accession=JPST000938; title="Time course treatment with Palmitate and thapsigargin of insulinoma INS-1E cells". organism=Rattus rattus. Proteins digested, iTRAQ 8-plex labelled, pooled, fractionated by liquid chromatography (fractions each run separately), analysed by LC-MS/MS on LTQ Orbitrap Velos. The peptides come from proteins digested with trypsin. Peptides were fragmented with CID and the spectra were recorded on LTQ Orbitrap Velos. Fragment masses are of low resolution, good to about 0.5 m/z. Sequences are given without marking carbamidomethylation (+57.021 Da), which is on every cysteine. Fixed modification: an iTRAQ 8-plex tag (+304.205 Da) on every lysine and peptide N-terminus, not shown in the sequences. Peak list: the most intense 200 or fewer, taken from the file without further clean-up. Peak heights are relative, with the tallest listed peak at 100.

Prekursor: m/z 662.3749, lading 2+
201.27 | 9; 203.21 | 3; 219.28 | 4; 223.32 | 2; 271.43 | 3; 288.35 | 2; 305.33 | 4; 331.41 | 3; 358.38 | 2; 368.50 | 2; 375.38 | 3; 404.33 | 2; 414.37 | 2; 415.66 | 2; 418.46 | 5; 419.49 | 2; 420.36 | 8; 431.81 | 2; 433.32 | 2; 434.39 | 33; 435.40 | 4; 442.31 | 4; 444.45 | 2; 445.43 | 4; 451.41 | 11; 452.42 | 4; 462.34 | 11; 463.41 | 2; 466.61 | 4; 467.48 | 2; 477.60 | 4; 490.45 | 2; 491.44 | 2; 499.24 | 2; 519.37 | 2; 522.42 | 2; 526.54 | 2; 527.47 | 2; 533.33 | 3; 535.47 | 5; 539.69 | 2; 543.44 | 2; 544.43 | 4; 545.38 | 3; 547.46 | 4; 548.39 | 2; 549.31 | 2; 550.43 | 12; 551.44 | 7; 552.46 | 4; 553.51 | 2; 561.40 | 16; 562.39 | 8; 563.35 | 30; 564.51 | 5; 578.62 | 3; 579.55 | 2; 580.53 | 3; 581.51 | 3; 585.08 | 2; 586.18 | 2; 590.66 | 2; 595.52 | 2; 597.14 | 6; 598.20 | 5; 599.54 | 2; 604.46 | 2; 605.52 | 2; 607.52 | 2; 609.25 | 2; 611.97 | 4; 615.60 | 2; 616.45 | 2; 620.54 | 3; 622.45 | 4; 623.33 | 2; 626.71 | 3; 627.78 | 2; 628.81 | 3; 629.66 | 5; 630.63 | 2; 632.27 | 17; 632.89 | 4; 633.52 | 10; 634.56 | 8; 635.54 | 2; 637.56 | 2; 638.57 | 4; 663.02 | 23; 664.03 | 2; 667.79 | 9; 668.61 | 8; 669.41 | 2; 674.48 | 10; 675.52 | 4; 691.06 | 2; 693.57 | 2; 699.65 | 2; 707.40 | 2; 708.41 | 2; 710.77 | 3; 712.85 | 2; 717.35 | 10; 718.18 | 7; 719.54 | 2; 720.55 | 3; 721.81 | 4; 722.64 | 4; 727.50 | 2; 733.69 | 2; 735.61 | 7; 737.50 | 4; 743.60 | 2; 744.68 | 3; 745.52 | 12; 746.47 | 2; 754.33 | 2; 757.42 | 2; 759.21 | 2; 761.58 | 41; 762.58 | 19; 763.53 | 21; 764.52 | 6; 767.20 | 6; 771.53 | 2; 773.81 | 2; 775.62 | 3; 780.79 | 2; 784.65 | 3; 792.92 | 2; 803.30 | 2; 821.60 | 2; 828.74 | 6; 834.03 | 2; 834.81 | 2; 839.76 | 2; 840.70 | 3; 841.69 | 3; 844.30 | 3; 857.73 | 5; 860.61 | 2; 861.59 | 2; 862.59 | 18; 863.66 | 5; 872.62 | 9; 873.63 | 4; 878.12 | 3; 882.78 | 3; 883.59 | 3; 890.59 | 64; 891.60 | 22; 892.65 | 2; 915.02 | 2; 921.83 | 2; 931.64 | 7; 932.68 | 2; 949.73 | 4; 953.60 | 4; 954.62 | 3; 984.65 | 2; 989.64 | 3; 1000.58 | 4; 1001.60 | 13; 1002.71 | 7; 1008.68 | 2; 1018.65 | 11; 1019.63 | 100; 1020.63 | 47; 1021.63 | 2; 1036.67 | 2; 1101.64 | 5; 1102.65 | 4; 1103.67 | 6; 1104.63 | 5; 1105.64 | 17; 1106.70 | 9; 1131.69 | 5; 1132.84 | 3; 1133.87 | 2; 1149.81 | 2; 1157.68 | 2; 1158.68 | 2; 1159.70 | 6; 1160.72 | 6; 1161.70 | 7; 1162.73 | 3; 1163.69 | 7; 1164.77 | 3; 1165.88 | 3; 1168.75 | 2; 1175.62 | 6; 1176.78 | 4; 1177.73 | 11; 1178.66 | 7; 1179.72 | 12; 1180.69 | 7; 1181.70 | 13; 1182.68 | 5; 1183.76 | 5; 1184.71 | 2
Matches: {"EESIVSSLR": "99%"}
PTMs: only the fixed ones
Molecular formula: C49[13C]7H98N15[15N]O20
Calculated mass: 1322.7348 Da
Intensity explained: 34%
Bond coverage: 8 of 8
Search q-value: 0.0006
Observed mass: 1322.735 Da
Labelled peaks: y8 (890.59); y7 (761.58); b1 (434.39); b2 (563.35); y8 isotope (891.60); b4 (763.53); y7 isotope (762.58); b5 (862.59); b3-H2O (632.27); y5 (561.40); b4-H2O (745.52); y4 (462.34); b7-H2O (1018.65); y6 (674.48); y8-H2O (872.62); y5 isotope (562.39); b4 isotope (764.52); b8-H2O (1131.69); b5 isotope (863.66); a2 (535.47); b2 isotope (564.51); a3 (622.45); b1 isotope (435.40); y6 isotope (675.52); y5-NH3 (544.43); b8-H2O isotope (1132.84); y3 (375.38); b7 (1036.67); b4-H2O isotope (746.47); y2 (288.35); b8 (1149.81); y4 isotope (463.41)